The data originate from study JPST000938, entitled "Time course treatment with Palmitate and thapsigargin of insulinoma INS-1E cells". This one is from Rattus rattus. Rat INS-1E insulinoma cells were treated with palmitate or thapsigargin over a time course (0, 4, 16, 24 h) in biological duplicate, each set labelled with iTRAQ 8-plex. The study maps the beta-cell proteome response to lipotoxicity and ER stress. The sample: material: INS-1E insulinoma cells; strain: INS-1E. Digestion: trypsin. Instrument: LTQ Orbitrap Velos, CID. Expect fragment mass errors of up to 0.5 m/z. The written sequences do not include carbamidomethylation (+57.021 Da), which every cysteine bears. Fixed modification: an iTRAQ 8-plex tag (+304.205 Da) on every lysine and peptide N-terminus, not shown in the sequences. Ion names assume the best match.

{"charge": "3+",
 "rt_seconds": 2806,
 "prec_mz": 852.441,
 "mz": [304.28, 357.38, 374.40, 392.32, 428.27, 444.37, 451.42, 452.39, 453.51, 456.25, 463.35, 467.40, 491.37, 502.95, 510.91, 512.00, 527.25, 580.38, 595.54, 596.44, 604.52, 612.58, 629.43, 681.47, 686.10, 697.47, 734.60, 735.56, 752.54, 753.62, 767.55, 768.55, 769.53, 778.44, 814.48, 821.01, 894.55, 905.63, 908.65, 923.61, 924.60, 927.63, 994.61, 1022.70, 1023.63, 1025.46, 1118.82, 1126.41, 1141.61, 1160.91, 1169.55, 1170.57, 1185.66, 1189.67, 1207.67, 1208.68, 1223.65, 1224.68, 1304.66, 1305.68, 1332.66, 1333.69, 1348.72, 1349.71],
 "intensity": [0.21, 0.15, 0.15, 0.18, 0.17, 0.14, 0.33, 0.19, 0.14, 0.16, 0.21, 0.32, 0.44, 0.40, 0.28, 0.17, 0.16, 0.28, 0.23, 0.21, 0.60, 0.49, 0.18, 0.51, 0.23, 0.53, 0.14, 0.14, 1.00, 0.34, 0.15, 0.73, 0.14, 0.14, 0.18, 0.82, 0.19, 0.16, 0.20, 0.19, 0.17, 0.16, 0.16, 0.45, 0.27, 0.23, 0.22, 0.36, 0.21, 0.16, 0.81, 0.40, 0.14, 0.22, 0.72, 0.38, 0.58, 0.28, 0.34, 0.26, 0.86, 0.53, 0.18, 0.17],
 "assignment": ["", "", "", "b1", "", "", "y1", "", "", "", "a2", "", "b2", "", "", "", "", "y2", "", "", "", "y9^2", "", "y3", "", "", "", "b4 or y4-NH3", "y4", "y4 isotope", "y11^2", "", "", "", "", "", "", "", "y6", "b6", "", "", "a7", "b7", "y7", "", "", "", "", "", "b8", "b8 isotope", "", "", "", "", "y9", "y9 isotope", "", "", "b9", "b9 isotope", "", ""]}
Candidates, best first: {"SVPM[Oxidation]STVFYP[Oxidation]SDGVATEK": 0.40, "SVP[Oxidation]MSTVFYP[Oxidation]SDGVATEK": 0.10}
The peaks do not settle the modification site.
Precursor neutral mass: 2554.301 Da